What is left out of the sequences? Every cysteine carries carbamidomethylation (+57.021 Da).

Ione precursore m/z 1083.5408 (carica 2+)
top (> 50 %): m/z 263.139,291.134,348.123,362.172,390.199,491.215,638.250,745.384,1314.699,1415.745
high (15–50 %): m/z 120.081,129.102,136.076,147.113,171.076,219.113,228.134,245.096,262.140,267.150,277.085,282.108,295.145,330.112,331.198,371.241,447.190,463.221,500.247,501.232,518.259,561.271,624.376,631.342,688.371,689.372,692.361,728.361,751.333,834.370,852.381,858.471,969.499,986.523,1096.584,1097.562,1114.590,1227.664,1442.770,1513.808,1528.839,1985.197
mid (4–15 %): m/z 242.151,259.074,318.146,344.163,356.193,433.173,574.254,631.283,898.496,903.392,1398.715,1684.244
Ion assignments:
y1-H2O	129.102
imm Y	136.076
y1	147.113
internal LN	228.134
internal LQ	242.151
internal EM[+15.9949]-H2O	259.074
y2	262.140
a2	263.139
internal EM[+15.9949]	277.085
b2	291.134
internal AEM[+15.9949]-H2O	330.112
b3-H2O	344.163
internal AEM[+15.9949]	348.123
internal QLN	356.193
b3	362.172
y4	390.199
a4	463.221
b4	491.215
y5-H2O	500.247
y5-NH3	501.232
y5	518.259
b5-CH4SO	574.254
y6	631.342
b5	638.250
y7-NH3	728.361
y7	745.384
b6	751.333
b7-H2O	834.370
b7	852.381
y8	858.471
y9-NH3	969.499
y9	986.523
y10-H2O	1096.584
y10-NH3	1097.562
y10	1114.590
y11	1227.664
y12	1314.699
y13-NH3	1398.715
y13	1415.745
y14	1528.839
Possible peptides:
  [+26.0157]-TYAEM[+15.9949]LTSLQQLNLQGADK 80%
Observed mass: 2165.067 Da

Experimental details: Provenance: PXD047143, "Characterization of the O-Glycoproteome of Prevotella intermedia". The biological source of the sample is Prevotella intermedia ATCC 25611 = DSM 20706. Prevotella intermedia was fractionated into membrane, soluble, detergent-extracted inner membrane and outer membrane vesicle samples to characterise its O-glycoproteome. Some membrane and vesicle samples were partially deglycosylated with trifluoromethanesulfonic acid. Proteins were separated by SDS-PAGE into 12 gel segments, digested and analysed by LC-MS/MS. Conditions of this sample: strain: ATCC 25611. The protease here was trypsin. Instrument: Orbitrap Fusion Lumos.